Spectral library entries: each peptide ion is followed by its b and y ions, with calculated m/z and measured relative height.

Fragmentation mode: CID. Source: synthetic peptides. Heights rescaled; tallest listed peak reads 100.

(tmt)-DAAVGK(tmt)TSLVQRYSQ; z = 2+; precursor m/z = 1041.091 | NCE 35
345.20 = 7 = b1
416.23 = 3 = b2
487.27 = 8 = b3
553.27 = 2 = y4
586.34 = 5 = b4
594.85 = 1 = b8²⁺
643.36 = 2 = b5
651.40 = 3 = b9²⁺
681.33 = 4 = y5
700.93 = 2 = b10²⁺
719.91 = 3 = y10²⁺
748.43 = 6 = y11²⁺
764.96 = 4 = b11²⁺
780.40 = 3 = y6
797.96 = 6 = y12²⁺
833.48 = 3 = y13²⁺
843.01 = 9 = b12²⁺
869.00 = 100 = y14²⁺
893.48 = 5 = y7
924.54 = 8 = b13²⁺
968.06 = 17 = b14²⁺
980.52 = 8 = y8
1000.62 = 14 = b6
1081.56 = 7 = y9
1101.67 = 3 = b7
1188.70 = 2 = b8
1301.78 = 4 = b9
1400.85 = 5 = b10
1438.82 = 2 = y10
1495.84 = 9 = y11
1528.91 = 3 = b11
1594.91 = 3 = y12
1665.95 = 1 = y13
1736.99 = 6 = y14

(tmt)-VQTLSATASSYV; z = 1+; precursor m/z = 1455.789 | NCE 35
457.30 = 19 = b2
558.34 = 32 = b3
627.30 = 6 = y6
671.43 = 60 = b4
758.46 = 72 = b5
829.50 = 69 = b6
930.55 = 100 = b7
1001.58 = 75 = b8
1088.61 = 100 = b9
1127.56 = 3 = y11
1175.65 = 38 = b10
1338.71 = 47 = b11

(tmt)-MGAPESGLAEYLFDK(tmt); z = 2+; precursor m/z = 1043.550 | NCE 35
361.21 = 17 = b1
376.28 = 79 = y1
418.23 = 36 = b2
489.27 = 73 = b3
491.30 = 17 = y2
557.80 = 2 = y7²⁺
586.32 = 4 = b4
638.37 = 32 = y3
642.86 = 1 = y9²⁺
686.37 = 2 = y10²⁺
715.36 = 38 = b5
751.46 = 31 = y4
799.42 = 8 = y12²⁺
802.40 = 17 = b6
859.42 = 24 = b7
914.52 = 52 = y5
972.50 = 42 = b8
1043.54 = 2 = b9
1114.60 = 42 = y7
1172.58 = 50 = b10
1227.68 = 11 = y8
1284.70 = 25 = y9
1335.65 = 25 = b11
1371.74 = 41 = y10
1448.73 = 28 = b12
1500.78 = 5 = y11
1595.80 = 15 = b13
1597.83 = 100 = y12
1668.87 = 7 = y13
1710.82 = 78 = b14
1725.89 = 24 = y14

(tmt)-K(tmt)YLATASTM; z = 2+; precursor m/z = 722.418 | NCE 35
251.11 = 2 = y2
467.81 = 25 = b4²⁺
510.22 = 2 = y5
518.33 = 32 = b5²⁺
553.85 = 47 = b6²⁺
587.43 = 9 = b1
597.37 = 100 = b7²⁺
647.89 = 29 = b8²⁺
694.34 = 2 = y7
750.49 = 5 = b2
863.58 = 10 = b3
934.61 = 12 = b4
1035.66 = 7 = b5
1106.70 = 8 = b6
1193.73 = 5 = b7

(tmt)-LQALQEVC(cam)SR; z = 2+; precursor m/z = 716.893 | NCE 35
262.15 = 5 = y2
325.65 = 1 = y5²⁺
343.25 = 48 = b1
389.68 = 2 = y6²⁺
422.18 = 16 = y3
446.22 = 3 = y7²⁺
471.31 = 48 = b2
521.25 = 63 = y4
542.35 = 61 = b3
545.77 = 8 = y9²⁺
650.29 = 46 = y5
655.43 = 55 = b4
778.35 = 29 = y6
783.49 = 47 = b5
891.44 = 43 = y7
912.54 = 100 = b6
962.47 = 50 = y8
1011.60 = 47 = b7
1090.53 = 66 = y9
1171.63 = 16 = b8
1258.67 = 22 = b9

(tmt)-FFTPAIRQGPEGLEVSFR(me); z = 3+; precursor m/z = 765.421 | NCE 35
261.66 = 1 = y4²⁺
336.20 = 3 = y2
377.24 = 17 = b1
423.24 = 3 = y3
522.30 = 30 = y4
524.31 = 22 = b2
531.82 = 31 = b7²⁺
552.79 = 1 = y10²⁺
595.85 = 7 = b8²⁺
616.82 = 1 = y11²⁺
624.36 = 10 = b9²⁺
625.35 = 33 = b3
651.35 = 10 = y5
672.88 = 5 = b10²⁺
694.87 = 4 = y12²⁺
722.41 = 2 = b4
737.41 = 40 = b11²⁺
751.41 = 29 = y13²⁺
786.93 = 2 = y14²⁺
793.44 = 26 = b5
821.45 = 49 = y7
822.46 = 32 = b13²⁺
835.45 = 48 = y15²⁺
885.98 = 27 = y16²⁺
886.98 = 100 = b14²⁺
906.53 = 15 = b6
936.51 = 27 = b15²⁺
950.49 = 11 = y8
959.51 = 72 = y17²⁺
980.03 = 43 = b16²⁺
1047.55 = 24 = y9
1053.56 = 22 = b17²⁺
1062.63 = 15 = b7
1104.57 = 22 = y10
1232.63 = 11 = y11
1247.71 = 2 = b9

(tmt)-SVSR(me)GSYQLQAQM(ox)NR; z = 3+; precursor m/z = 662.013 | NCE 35
289.16 = 4 = y2
317.20 = 3 = b1
337.21 = 7 = b4²⁺
409.24 = 3 = b6²⁺
416.27 = 5 = b2
436.20 = 3 = y3
438.72 = 2 = y7²⁺
490.77 = 8 = b7²⁺
502.75 = 1 = y8²⁺
503.30 = 5 = b3
554.80 = 35 = b8²⁺
564.26 = 6 = y4
584.28 = 2 = y9²⁺
611.34 = 20 = b9²⁺
627.80 = 6 = y10²⁺
635.29 = 100 = y5
675.37 = 24 = b10²⁺
710.89 = 31 = b11²⁺
763.35 = 14 = y6
774.92 = 22 = b12²⁺
784.88 = 2 = y13²⁺
817.47 = 3 = b6
834.42 = 3 = y14²⁺
848.44 = 10 = b13²⁺
876.44 = 12 = y7
905.46 = 17 = b14²⁺
980.54 = 2 = b7
1004.49 = 3 = y8
1108.59 = 2 = b8
1167.56 = 1 = y9
1221.68 = 2 = b9
1311.61 = 1 = y11
1349.74 = 1 = b10

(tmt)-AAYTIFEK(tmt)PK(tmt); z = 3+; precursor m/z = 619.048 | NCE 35
301.21 = 12 = b1
372.24 = 17 = b2
376.28 = 32 = y1
415.80 = 34 = y3²⁺
473.33 = 82 = y2
480.32 = 11 = y4²⁺
535.31 = 14 = b3
553.85 = 38 = y5²⁺
610.39 = 12 = y6²⁺
636.36 = 14 = b4
660.92 = 22 = y7²⁺
691.91 = 100 = b8²⁺
740.43 = 3 = b9²⁺
742.45 = 29 = y8²⁺
749.44 = 32 = b5
777.97 = 37 = y9²⁺
830.59 = 9 = y3
896.51 = 12 = b6
959.63 = 6 = y4
1025.55 = 28 = b7
1106.70 = 9 = y5
1219.78 = 3 = y6
1382.81 = 2 = b8

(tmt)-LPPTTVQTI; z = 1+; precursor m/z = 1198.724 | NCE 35
638.41 = 2 = b4
739.46 = 5 = b5
759.42 = 2 = y7
838.52 = 16 = b6
856.48 = 100 = y8
966.58 = 9 = b7
1067.63 = 9 = b8

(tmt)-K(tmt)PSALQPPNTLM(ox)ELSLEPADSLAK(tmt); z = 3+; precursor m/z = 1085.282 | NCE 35
376.28 = 3 = y1
447.31 = 3 = y2
465.78 = 1 = y7²⁺
542.35 = 4 = b6²⁺
560.40 = 2 = y3
586.84 = 3 = y9²⁺
587.43 = 16 = b1
647.43 = 9 = y4
696.42 = 1 = b9²⁺
746.95 = 3 = b10²⁺
762.46 = 3 = y5
771.51 = 1 = b3
803.49 = 3 = b11²⁺
824.94 = 1 = y13²⁺
833.49 = 2 = y6
842.55 = 3 = b4
877.01 = 4 = b12²⁺
881.48 = 1 = y14²⁺
930.55 = 69 = y7
932.00 = 18 = y15²⁺
941.53 = 10 = b13²⁺
955.63 = 9 = b5
998.07 = 20 = b14²⁺
1037.55 = 2 = y17²⁺
1041.59 = 17 = b15²⁺
1059.59 = 24 = y8
1098.13 = 6 = b16²⁺
1150.11 = 2 = y19²⁺
1162.65 = 100 = b17²⁺
1172.67 = 10 = y9
1211.18 = 1 = b18²⁺
1242.17 = 7 = y21²⁺
1246.70 = 3 = b19²⁺
1259.70 = 17 = y10
1304.21 = 4 = b20²⁺
1334.21 = 2 = y23²⁺
1347.72 = 2 = b21²⁺
1372.79 = 5 = y11
1391.84 = 2 = b9
1404.27 = 4 = b22²⁺
1439.79 = 6 = b23²⁺
1501.83 = 4 = y12
1605.97 = 3 = b11
1648.87 = 3 = y13

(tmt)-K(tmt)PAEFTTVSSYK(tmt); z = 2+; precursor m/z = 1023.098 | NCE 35
376.28 = 8 = y1
539.34 = 9 = y2
581.32 = 1 = y8²⁺
587.43 = 58 = b1
617.37 = 1 = b7²⁺
626.37 = 10 = y3
666.90 = 1 = b8²⁺
684.48 = 1 = b2
710.42 = 2 = b9²⁺
713.40 = 20 = y4
755.52 = 4 = b3
812.47 = 7 = y5
835.46 = 1 = b11²⁺
884.56 = 9 = b4
913.52 = 6 = y6
1031.63 = 2 = b5
1132.68 = 3 = b6
1161.64 = 13 = y8
1233.72 = 5 = b7
1290.68 = 4 = y9
1332.79 = 10 = b8
1361.71 = 2 = y10
1419.82 = 7 = b9
1458.77 = 100 = y11
1506.86 = 3 = b10
1669.92 = 6 = b11

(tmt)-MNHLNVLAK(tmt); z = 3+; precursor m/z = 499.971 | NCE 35
306.66 = 16 = b3²⁺
363.20 = 27 = b4²⁺
376.28 = 22 = y1
387.26 = 2 = y5²⁺
420.22 = 81 = b5²⁺
443.80 = 3 = y6²⁺
447.31 = 69 = y2
469.76 = 100 = b6²⁺
475.25 = 2 = b2
512.33 = 13 = y7²⁺
526.30 = 44 = b7²⁺
560.40 = 60 = y3
561.82 = 34 = b8²⁺
612.31 = 25 = b3
659.47 = 17 = y4
725.40 = 8 = b4
773.51 = 24 = y5

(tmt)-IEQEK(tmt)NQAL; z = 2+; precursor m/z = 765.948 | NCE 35
343.25 = 10 = b1
445.24 = 1 = y4
472.30 = 17 = b2
530.30 = 3 = y7²⁺
543.83 = 9 = b5²⁺
600.36 = 22 = b3
664.88 = 89 = b7²⁺
700.40 = 100 = b8²⁺
729.40 = 17 = b4
802.50 = 16 = y5
931.54 = 7 = y6
1059.60 = 16 = y7
1086.66 = 3 = b5
1188.64 = 20 = y8
1200.70 = 2 = b6

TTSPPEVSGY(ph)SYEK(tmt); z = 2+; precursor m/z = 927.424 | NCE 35
376.28 = 4 = y1
505.32 = 1 = y2
613.28 = 1 = b6
668.38 = 1 = y3
712.35 = 5 = b7
734.33 = 3 = y10²⁺
755.41 = 3 = y4
782.86 = 100 = y11²⁺
799.38 = 2 = b8
826.38 = 26 = y12²⁺
856.40 = 1 = b9
998.44 = 1 = y5
1055.46 = 5 = y6
1142.50 = 14 = y7
1241.57 = 3 = y8
1467.66 = 1 = y10
1478.57 = 1 = b13